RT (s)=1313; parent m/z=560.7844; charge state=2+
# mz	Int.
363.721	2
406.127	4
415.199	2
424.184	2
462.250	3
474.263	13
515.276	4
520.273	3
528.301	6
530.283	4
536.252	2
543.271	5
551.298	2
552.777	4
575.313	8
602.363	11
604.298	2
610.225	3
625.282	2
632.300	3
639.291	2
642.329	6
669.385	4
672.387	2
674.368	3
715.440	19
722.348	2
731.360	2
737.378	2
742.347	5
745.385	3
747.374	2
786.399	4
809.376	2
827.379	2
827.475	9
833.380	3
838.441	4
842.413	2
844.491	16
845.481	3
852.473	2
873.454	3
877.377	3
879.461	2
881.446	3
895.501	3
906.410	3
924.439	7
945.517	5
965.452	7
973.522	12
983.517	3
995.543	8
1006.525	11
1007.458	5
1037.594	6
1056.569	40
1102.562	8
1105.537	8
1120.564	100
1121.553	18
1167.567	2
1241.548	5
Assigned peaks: b3 = 406.13, y4 = 474.26, y5 = 602.36, y6 = 715.44, y7-17 = 827.48, b7 = 833.38, y7 = 844.49, y8 = 973.52, p = 1120.56
What it could be:
- M(+15.99)EELKEGLR - confident
Modified residues: oxidation on M1 | Elemental formula: C46H81N13O17S | Mass error: -4.6 ppm | Intensity explained: 42% | Cleavages seen: 6 of 8 | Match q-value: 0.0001 | Stretches of unproven order: E6-G7, L8-R9

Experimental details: Material from Homo sapiens was analysed. Sample conditions: material: esophageal biopsy. The enzyme used for digestion was trypsin. Measurements were performed with timsTOF Pro 2 as the instrument.